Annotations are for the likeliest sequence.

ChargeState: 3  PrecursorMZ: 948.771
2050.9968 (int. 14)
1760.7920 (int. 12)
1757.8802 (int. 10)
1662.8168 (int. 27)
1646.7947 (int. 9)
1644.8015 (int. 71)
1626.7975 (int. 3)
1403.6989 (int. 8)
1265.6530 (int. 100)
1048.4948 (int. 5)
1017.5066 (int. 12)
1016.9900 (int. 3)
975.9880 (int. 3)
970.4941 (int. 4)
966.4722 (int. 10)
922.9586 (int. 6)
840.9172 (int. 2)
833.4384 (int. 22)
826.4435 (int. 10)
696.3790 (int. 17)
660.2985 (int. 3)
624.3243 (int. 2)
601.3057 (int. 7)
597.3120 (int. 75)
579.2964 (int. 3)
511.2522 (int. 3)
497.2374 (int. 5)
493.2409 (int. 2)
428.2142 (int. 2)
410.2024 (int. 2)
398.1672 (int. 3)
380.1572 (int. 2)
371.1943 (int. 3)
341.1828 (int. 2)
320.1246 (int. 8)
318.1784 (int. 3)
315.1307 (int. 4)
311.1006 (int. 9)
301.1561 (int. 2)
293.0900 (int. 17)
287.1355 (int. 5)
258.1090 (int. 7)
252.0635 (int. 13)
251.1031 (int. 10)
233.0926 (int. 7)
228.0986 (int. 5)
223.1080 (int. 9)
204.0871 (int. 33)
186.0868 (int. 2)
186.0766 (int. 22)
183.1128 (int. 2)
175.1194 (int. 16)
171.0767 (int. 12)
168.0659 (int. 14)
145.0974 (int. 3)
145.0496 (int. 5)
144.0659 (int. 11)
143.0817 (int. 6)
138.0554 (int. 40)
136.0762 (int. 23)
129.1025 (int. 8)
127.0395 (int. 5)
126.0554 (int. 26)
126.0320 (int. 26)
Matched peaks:
- imm. Y, 136.08
- y1, 175.12
- a2, 223.11
- b2-H2O, 233.09
- b2, 251.10
- b3-H2O, 320.12
- y5-H2O, 579.30
- y5, 597.31
- y11-H2O++, 624.32
- y6, 696.38
- y7, 833.44
- y8, 970.49
- y11, 1265.65
- y16-H3PO4, 1662.82
- y16, 1760.79
- y20-H3PO4, 2051.00
Top candidate: YSSTGSLTSSLPSGSS(ph)PPTHHVPTSHR
How sure: leaning
Alternative assignments: YSSTGSLTSSLPSGS(ph)SPPTHHVPTSHR (doubtful); YSSTGSLTSSLPS(ph)GSSPPTHHVPTSHR (doubtful)
Precursor neutral mass: 2843.291 Da

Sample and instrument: Origin (species): Exaiptasia diaphana. Recorded for this sample: material: whole anemones; extract: TiO2 phosphopeptide enrichment after high pH fractionation. The sample was digested using trypsin. Fragment m/z values are singly charged equivalents where a charge could be assigned, and as recorded otherwise.